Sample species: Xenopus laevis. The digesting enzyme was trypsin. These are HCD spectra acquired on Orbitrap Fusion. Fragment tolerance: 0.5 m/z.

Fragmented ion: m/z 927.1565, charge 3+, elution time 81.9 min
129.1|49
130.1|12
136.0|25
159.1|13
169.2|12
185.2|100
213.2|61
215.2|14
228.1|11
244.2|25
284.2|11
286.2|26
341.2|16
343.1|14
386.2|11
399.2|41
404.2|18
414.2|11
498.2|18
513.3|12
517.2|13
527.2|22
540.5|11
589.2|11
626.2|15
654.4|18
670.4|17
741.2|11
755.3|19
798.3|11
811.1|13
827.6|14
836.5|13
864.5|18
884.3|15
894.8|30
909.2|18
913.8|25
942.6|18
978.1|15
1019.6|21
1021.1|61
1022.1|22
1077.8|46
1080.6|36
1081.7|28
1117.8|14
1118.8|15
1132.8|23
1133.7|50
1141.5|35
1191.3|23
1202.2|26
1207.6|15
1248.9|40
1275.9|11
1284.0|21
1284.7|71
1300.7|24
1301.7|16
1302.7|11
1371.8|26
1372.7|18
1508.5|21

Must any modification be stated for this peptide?
No reportable modification.

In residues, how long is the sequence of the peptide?
26 amino acid residues.

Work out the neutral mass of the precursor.
By the relation M = (m/z − 1.00728) × 3, M is 2778.448 Da.

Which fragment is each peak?
129.1  y1-18
136.0  imm Y
159.1  imm W
185.2  a2
213.2  b2
228.1  y2-18
284.2  b3
386.2  y4-18
399.2  b4
404.2  y4
498.2  b5
517.2  y5
626.2  b6
654.4  y6
755.3  y14(2+) or b21(3+)
913.8  y16(2+)
1021.1  y19(2+)
1077.8  y20(2+)
1080.6  y10
1081.7  y10+i
1141.5  y21(2+)
1191.3  y22(2+)
1248.9  y23(2+)
1300.7  y12
1301.7  y12+i
1371.8  y13
1372.7  y13+i

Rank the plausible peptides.
IVADVQISAGWMHAGYPVMVHLASVK
Assignment confidence: 0.99

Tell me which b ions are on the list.
b2, b3, b4, b5 and b6.

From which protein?
TRPM8 channel-associated factor homolog (LOC108711268, A0A1L8GZZ1), residues 698 to 723.